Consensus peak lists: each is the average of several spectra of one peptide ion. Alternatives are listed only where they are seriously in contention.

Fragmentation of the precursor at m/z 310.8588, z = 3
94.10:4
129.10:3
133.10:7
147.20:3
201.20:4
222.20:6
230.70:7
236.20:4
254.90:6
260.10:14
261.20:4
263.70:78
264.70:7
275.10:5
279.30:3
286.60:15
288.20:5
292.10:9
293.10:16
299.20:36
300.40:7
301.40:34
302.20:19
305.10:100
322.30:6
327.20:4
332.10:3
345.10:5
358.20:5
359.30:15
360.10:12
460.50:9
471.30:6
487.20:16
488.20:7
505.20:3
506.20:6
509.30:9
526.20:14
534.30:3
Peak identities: {"147.20": "y1", "260.10": "y2", "359.30": "y3", "460.50": "y4", "230.70": "y4²⁺", "358.20": "b3", "471.30": "b4", "236.20": "b4²⁺", "286.60": "b5²⁺", "305.10": "prec-H2O³⁺"}
Best hit: KNDLTVLK (confidence 99%)
Formula: C41H75N11O13
Calculated mass: 929.5546 Da
Matched intensity: 34%
Cleavages seen: 5 of 7
Protein match: SRP-independent targeting protein 3 homolog (pho88, O42940)
Residues: 66-73
Order not shown by the fragments: K1-D3

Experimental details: The sample analysed here came from Schizosaccharomyces pombe. The technique used to fragment the peptides was CID. Expect fragment mass errors of up to 0.5 m/z.